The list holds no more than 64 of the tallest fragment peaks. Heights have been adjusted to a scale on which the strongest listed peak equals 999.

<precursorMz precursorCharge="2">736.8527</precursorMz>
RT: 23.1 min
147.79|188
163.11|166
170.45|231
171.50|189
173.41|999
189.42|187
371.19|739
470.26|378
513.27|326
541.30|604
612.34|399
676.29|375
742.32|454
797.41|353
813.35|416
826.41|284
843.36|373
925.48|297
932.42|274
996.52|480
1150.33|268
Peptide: VAAEVAAGQQAGNDAT [0.90]
Molecular formula: C59H97N19O25
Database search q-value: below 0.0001
Measured neutral mass: 1471.691 Da
Ion assignments:
ion	m/z
b4	371.19
b5	470.26
b6	541.30
b7	612.34
y7	676.29
b9	797.41
y9-H2O	843.36
b10	925.48
y10	932.42
b11	996.52

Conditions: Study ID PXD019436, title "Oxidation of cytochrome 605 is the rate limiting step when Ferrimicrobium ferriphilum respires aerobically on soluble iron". Taxonomy: Ferrimicrobium acidiphilum DSM 19497. Digest: trypsin. These are HCD spectra acquired on Orbitrap Fusion.